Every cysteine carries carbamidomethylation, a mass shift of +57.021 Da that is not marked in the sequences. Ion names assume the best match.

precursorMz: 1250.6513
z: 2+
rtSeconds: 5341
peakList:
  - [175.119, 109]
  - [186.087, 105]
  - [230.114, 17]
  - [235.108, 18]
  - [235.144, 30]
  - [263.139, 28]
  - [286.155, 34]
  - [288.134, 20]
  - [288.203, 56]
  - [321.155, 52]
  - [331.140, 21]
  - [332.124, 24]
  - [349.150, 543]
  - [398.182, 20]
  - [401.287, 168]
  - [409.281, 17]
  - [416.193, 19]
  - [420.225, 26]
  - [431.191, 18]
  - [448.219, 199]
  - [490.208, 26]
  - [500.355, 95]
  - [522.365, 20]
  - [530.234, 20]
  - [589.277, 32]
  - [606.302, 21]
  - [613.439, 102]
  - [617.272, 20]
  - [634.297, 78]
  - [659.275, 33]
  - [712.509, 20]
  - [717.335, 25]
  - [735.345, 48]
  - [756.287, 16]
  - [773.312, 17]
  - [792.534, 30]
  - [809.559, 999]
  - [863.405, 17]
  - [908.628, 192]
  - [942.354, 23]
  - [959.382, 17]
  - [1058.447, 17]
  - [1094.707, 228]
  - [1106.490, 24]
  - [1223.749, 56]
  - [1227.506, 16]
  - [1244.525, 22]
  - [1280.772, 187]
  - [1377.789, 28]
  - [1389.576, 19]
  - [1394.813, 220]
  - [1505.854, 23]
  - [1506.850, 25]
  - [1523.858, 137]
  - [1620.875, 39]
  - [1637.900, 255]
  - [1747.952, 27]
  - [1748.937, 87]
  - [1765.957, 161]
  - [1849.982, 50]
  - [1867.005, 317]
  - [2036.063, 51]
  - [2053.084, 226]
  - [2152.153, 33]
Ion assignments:
m/z 175.119: y1
m/z 186.087: b2
m/z 230.114: int. TQ
m/z 235.108: int. AY
m/z 235.144: int. YV-CO
m/z 263.139: int. YV
m/z 286.155: int. VW
m/z 288.134: int. WT
m/z 288.203: y2
m/z 321.155: a3
m/z 331.140: b3-H2O
m/z 332.124: b3-NH3
m/z 349.150: b3
m/z 398.182: int. WTQ-H2O
m/z 401.287: y3
m/z 409.281: int. VPVL
m/z 416.193: int. WTQ
m/z 420.225: a4
m/z 431.191: b4-NH3
m/z 448.219: b4
m/z 500.355: y4
m/z 522.365: int. PVLVL
m/z 530.234: int. WTQN
m/z 606.302: a5
m/z 613.439: y5
m/z 617.272: b5-NH3
m/z 634.297: b5
m/z 712.509: y6
m/z 717.335: b6-H2O
m/z 735.345: b6
m/z 792.534: y7-NH3
m/z 809.559: y7
m/z 863.405: b7
m/z 908.628: y8
m/z 1094.707: y9
m/z 1106.490: b9
m/z 1223.749: y10
m/z 1280.772: y11
m/z 1377.789: y12-NH3
m/z 1389.576: b12-NH3
m/z 1394.813: y12
m/z 1505.854: y13-H2O
m/z 1506.850: y13-H2O+i
m/z 1523.858: y13
m/z 1620.875: y14-NH3
m/z 1637.900: y14
m/z 1747.952: y15-H2O
m/z 1748.937: y15-NH3
m/z 1765.957: y15
m/z 1849.982: y16-NH3
m/z 1867.005: y16
m/z 2036.063: y17-NH3
m/z 2053.084: y17
m/z 2152.153: y18
Matches:
1. NAYVWTQNENGEWVPVLVLLR	99%
Error: -1.2 ppm | Cleavages seen: 19 of 20 | Neutral mass: 2499.288 Da | Stretches of unproven order: N1-A2

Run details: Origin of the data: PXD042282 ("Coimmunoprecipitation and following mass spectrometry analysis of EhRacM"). The sample was obtained from Entamoeba histolytica HM-1:IMSS. Experimental condition: strain: HM-1:IMSS; material: trophozoites; genotype: empty vector (pEhEx-HA mock); treatment: DSP crosslinking; medium: BIS medium; extract: anti-HA co-immunoprecipitation eluate. Cleavage enzyme: trypsin. The instrument used was Orbitrap Fusion Lumos.